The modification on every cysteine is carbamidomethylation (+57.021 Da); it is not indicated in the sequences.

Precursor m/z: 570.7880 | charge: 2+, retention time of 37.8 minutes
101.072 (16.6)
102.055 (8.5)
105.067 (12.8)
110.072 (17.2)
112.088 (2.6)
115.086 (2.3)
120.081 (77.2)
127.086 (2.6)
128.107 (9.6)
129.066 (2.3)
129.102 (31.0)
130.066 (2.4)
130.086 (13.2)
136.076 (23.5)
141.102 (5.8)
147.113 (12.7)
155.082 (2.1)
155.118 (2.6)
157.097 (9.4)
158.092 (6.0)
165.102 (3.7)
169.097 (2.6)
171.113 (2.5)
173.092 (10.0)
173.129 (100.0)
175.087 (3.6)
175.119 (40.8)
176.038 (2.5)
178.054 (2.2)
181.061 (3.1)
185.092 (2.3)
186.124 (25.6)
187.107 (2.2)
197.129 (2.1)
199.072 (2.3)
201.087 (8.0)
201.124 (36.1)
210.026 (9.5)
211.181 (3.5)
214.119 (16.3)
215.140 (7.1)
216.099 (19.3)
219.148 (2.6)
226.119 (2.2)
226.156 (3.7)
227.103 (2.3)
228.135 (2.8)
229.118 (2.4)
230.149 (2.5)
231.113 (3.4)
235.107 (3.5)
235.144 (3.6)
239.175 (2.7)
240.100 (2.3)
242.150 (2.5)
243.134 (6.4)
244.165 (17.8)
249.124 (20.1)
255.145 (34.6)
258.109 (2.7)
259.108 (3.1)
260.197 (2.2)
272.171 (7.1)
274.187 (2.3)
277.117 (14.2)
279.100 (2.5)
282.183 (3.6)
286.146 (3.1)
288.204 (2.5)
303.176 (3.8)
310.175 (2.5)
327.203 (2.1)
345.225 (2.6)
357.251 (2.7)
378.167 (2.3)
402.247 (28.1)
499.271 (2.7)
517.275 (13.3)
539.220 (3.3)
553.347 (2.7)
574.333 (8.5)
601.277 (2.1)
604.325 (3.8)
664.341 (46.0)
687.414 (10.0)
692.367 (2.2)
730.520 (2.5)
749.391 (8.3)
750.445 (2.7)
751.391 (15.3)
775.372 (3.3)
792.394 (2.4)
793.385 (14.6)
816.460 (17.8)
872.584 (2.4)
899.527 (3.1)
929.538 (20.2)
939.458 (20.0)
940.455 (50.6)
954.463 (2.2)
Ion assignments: 175.119 = y1, 303.176 = y2, 402.247 = y3, 517.275 = y4, 664.341 = y5, 793.385 = y6, 940.455 = y7, 201.124 = b2, 158.092 = y1-NH3, 775.372 = y6-H2O, 173.129 = a2, 228.135 = internal-VQ, 249.124 = internal-FQ[Deamidated]-CO, 277.117 = internal-FQ[Deamidated], 101.072 = imm. Q, 112.088 = imm. R-NH3, 120.081 = imm. F
Hits:
* TVFQ[Deamidated]FDVQR [99%]
Calculated mass: 1139.5611 Da | Error: +0.3 ppm | Intensity explained: 46% | Bond coverage: 7 of 8 | Precursor neutral mass: 1139.561 Da
Likely co-fragmented peptide: AEGMFCVGLR, charge 2, m/z 570.27; its peaks: 201.087 = b2, 258.109 = b3, 288.204 = y2, 345.225 = y3, 604.325 = y5, 751.391 = y6, 939.458 = y8

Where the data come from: The sample derives from Homo sapiens. Sample conditions: material: ejaculated spermatozoa. Peptides were produced with trypsin as the protease. The data were collected using HCD fragmentation.